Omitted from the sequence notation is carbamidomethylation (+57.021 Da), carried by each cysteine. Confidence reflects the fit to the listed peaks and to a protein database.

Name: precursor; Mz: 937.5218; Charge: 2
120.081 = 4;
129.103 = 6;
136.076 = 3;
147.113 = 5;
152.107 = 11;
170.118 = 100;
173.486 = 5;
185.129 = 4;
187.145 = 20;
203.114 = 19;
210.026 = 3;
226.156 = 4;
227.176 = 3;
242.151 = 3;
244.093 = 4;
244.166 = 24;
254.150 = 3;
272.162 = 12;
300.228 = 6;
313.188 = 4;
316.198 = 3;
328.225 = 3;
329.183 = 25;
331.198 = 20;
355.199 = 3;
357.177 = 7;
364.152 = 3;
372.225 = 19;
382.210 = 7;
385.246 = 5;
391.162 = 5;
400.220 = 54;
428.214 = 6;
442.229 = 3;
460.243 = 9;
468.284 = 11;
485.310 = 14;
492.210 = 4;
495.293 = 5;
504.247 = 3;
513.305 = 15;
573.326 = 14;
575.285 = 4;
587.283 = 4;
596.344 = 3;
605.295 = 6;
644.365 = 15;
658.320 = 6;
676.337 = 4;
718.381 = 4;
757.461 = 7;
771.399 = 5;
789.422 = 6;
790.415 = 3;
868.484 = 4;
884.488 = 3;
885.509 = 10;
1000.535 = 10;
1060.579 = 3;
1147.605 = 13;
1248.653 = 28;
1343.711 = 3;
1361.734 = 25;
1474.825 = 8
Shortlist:
- AGGK(+86.04)ILTFDQLALESPK (probable)
PTMs: hydroxyisobutyrylation on K4
Formula: C85H140N20O27
Calculated mass: 1873.0197 Da
Taxon: Mus musculus
Neutral mass: 1873.029 Da
Matched peaks:
120.081 = 4 = immonium F;
129.103 = 6 = y_1-H2O;
136.076 = 3 = ?;
147.113 = 5 = y_1;
152.107 = 11 = ?;
170.118 = 100 = ?;
173.486 = 5 = ?;
185.129 = 4 = internal LA;
187.145 = 20 = ?;
203.114 = 19 = ?;
210.026 = 3 = ?;
226.156 = 4 = y_2-H2O;
227.176 = 3 = internal IL;
242.151 = 3 = internal QL;
244.093 = 4 = internal DQ;
244.166 = 24 = y_2;
254.150 = 3 = ?;
272.162 = 12 = internal GK(+86.04);
300.228 = 6 = internal K(+86.04)I-CO;
313.188 = 4 = y_3-H2O;
316.198 = 3 = ?;
328.225 = 3 = internal K(+86.04)I;
329.183 = 25 = internal GGK(+86.04);
331.198 = 20 = y_3;
355.199 = 3 = ?;
357.177 = 7 = internal DQL;
364.152 = 3 = internal TFD;
372.225 = 19 = a_4;
382.210 = 7 = b_4-H2O;
385.246 = 5 = internal GK(+86.04)I;
391.162 = 5 = internal FDQ;
400.220 = 54 = b_4;
428.214 = 6 = internal DQLA;
442.229 = 3 = y_4-H2O;
460.243 = 9 = y_4;
468.284 = 11 = ?;
485.310 = 14 = a_5;
492.210 = 4 = internal TFDQ;
495.293 = 5 = b_5-H2O;
504.247 = 3 = internal FDQL;
513.305 = 15 = b_5;
573.326 = 14 = y_5;
575.285 = 4 = ?;
587.283 = 4 = ?;
596.344 = 3 = ?;
605.295 = 6 = ?;
644.365 = 15 = y_6;
658.320 = 6 = ?;
676.337 = 4 = ?;
718.381 = 4 = ?;
757.461 = 7 = ?;
771.399 = 5 = ?;
789.422 = 6 = ?;
790.415 = 3 = ?;
868.484 = 4 = y_8-NH3;
884.488 = 3 = ?;
885.509 = 10 = y_8;
1000.535 = 10 = y_9;
1060.579 = 3 = ?;
1147.605 = 13 = y_10;
1248.653 = 28 = y_11;
1343.711 = 3 = ?;
1361.734 = 25 = y_12;
1474.825 = 8 = y_13

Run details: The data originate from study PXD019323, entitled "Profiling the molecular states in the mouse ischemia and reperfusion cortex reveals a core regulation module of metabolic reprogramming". Derived from Mus musculus. Brain tissue lysed in 8 M urea, reduced, alkylated, trypsin digested; lactylpeptides enriched with pan anti-lactyllysine antibody beads; nanoLC (EASY-nLC 1000, 15 cm C18) on Q Exactive Plus, DDA top 12. The enzyme used for digestion was trypsin. Instrument: Q Exactive Plus (fragmentation by HCD).